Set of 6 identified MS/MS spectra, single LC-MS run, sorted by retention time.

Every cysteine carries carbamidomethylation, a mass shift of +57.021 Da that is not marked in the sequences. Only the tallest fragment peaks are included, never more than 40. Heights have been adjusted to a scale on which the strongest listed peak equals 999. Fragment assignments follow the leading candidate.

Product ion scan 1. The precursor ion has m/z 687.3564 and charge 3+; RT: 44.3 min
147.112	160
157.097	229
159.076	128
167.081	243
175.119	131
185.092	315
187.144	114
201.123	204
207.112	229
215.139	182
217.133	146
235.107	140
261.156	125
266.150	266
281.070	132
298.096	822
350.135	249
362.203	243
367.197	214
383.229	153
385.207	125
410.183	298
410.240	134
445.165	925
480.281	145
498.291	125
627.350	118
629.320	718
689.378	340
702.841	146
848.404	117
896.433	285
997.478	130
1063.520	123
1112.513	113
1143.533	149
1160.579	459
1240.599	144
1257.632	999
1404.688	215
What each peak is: 147.112 [y1 +K]; 261.156 [y2 +N]; 362.203 [y3 +T]; 848.404 [y7]; 1063.520 [y9 +SK]; 1160.579 [y10 +P]; 1257.632 [y11 +P]; 629.320 [y11^2+]; 1404.688 [y12 +F]; 159.076 [b2 +SA]; 1240.599 [y11-NH3]; 385.207 [PSVT internal]; 410.240 [PPSK internal]; 498.291 [PSVTL internal]
ID: SAPSVTLFPPSKEELDTNK (very strong)
Mods: none
Precursor error: +0.0 ppm
Bonds covered: 9 of 18

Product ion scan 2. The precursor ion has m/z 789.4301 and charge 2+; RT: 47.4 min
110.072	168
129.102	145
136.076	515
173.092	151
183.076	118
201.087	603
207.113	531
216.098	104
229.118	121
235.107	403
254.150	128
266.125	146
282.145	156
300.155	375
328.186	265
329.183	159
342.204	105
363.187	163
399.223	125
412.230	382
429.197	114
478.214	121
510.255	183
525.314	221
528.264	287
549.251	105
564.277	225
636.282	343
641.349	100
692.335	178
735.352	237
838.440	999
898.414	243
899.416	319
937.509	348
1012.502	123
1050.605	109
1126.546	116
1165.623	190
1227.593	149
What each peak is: 412.230 [y3 +HQK]; 525.314 [y4 +I]; 838.440 [y7 +PTD]; 937.509 [y8 +V]; 1165.623 [y10 +DI]; 201.087 [b2 +EA]; 300.155 [b3 +V]; 528.264 [b5 +LD]; 641.349 [b6 +I]; 129.102 [y1-H2O]; 183.076 [b2-H2O]; 282.145 [b3-H2O]; 510.255 [b5-H2O]; 173.092 [a2]; 229.118 [LD internal]; 266.125 [HQ internal]; 328.186 [VLD internal]; 342.204 [LDI internal]; 399.223 [AVLD internal]; 564.277 [PTDIH internal]; 692.335 [PTDIHQ internal]; 110.072 [imm. H]
ID: EAVLDIVPTDIHQK (very strong)
Mods: none
Precursor error: -0.3 ppm
Bonds covered: 8 of 13

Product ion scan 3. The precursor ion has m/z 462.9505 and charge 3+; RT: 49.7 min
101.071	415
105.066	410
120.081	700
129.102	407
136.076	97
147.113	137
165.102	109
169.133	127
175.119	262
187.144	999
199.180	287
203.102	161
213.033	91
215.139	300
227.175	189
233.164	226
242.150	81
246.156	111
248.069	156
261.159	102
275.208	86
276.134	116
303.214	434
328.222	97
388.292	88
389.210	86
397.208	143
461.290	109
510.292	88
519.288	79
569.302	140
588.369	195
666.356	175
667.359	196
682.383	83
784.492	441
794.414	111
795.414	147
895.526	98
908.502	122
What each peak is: 147.113 [y1 +K]; 275.208 [y2 +K]; 388.292 [y3 +L]; 588.369 [y5 +AE]; 784.492 [y7 +PV]; 215.139 [b2 +TL]; 328.222 [b3 +L]; 129.102 [y1-H2O]; 895.526 [y8-NH3]; 187.144 [a2]; 397.208 [PVAE internal]; 510.292 [PVAEL internal]; 101.071 [imm. Q]; 120.081 [imm. F]
ID: TLLFQPVAELKK (very strong)
Mods: none
Precursor error: +1.0 ppm
Bonds covered: 7 of 11

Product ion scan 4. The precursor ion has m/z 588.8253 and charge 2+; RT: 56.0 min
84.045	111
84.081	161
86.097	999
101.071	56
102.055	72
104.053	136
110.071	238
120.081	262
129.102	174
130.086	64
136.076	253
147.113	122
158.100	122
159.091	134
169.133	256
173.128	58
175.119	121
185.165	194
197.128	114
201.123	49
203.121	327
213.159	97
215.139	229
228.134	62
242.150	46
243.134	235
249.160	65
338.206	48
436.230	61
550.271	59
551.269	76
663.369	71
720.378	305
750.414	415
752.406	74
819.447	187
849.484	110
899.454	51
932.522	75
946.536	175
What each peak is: 175.119 [y1 +R]; 750.414 [y6]; 849.484 [y7 +V]; 946.536 [y8 +P]; 203.121 [a2]; 84.045 [imm. E-H2O]; 86.097 [imm. L/I]; 102.055 [imm. E]; 104.053 [imm. M]; 120.081 [imm. F]
ID: MVPVSVEFIR (strong)
Mods: none
Precursor error: -1.0 ppm
Bonds covered: 4 of 9
Likely co-fragmented peptide: ELIVGINGFGR, charge 2, m/z 587.83; its peaks: 243.134 [b2]; 436.230 [y4]; 550.271 [y5]; 720.378 [y7]; 819.447 [y8]

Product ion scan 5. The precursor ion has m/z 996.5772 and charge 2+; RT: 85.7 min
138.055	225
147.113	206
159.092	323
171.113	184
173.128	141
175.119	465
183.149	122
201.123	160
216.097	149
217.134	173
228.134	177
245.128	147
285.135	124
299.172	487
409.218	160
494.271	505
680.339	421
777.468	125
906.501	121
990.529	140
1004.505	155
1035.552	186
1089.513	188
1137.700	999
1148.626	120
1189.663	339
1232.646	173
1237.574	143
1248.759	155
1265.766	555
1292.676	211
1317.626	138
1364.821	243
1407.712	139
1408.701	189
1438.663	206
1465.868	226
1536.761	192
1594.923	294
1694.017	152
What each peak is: 175.119 [y1 +R]; 1137.700 [y10]; 1265.766 [y11 +Q]; 1364.821 [y12 +V]; 1465.868 [y13 +T]; 1594.923 [y14 +E]; 1694.017 [y15 +V]; 171.113 [b2 +AV]; 299.172 [b3 +Q]
ID: AVQVETVQPLVLENLALR (strong)
Mods: none
Precursor error: -0.8 ppm
Bonds covered: 8 of 17

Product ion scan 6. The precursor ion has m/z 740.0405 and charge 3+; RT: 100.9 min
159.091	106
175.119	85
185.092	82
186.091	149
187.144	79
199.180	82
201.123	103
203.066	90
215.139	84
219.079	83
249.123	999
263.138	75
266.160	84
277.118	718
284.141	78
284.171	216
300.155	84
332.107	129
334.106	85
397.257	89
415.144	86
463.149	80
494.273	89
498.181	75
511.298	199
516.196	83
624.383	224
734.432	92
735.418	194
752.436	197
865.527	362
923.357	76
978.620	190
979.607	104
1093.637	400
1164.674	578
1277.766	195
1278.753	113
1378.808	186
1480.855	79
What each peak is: 284.171 [y2 +HK]; 397.257 [y3 +L]; 511.298 [y4 +N]; 624.383 [y5 +L]; 752.436 [y6 +Q]; 865.527 [y7 +L]; 978.620 [y8 +L]; 1093.637 [y9 +D]; 1164.674 [y10 +A]; 1277.766 [y11 +L]; 1378.808 [y12 +T]; 277.118 [b2 +FE]; 266.160 [y2-H2O]; 494.273 [y4-NH3]; 735.418 [y6-NH3]; 249.123 [a2]; 187.144 [TL-CO internal]; 203.066 [SD internal]; 215.139 [TL internal]; 219.079 [MS internal]; 300.155 [LAD internal]; 332.107 [SDE internal]; 334.106 [MSD internal]; 463.149 [EMSD internal]
ID: FEMSDETTLADLLQLNLHK (very strong)
Mods: none
Precursor error: +0.4 ppm
Bonds covered: 12 of 18

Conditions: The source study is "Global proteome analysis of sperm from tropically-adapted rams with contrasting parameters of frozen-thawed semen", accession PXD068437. organism=Ovis aries. Label-free shotgun proteomics of sperm from tropically adapted hair rams classified as high or low semen freezability based on the loss of post-thaw motility. Each ram contributed two pooled sperm samples, from odd- and even-numbered collection days, each run in technical duplicate. The aim was to find proteins linked to sperm cryotolerance. Sample details: strain: hair sheep. The protease here was trypsin. The measurements were made on Q Exactive Plus.